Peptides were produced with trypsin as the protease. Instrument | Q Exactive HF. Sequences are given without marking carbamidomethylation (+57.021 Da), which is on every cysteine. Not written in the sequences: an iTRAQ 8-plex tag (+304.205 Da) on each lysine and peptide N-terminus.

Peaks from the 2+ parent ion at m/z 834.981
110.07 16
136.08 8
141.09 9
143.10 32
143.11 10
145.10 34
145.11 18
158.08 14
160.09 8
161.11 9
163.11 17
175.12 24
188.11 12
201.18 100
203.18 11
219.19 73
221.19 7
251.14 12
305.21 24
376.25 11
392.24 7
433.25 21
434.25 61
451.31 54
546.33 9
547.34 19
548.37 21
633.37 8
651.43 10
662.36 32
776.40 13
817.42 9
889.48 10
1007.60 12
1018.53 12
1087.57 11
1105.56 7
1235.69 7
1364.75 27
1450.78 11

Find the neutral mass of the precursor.
1667.947 Da, obtained as 2 × (m/z − 1.00728).

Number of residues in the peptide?
10 residues in total.

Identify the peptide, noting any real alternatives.
EIDGGLESIK - very strong

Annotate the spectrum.
b1 434.25
y1 451.31
b3 662.36
whole tag 305.21
b2 547.34
b5 776.40
y7 1007.60
b7 1018.53
b6 889.48
y3 651.43
b8 1105.56

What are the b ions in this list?
b1, b2, b3, b5, b6, b7 and b8.

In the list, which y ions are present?
y1, y3 and y7.

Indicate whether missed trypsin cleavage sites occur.
None.

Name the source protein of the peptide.
Electron transfer flavoprotein subunit beta (C7M84_007743, A0A3R7R0B0), residues 164 to 173.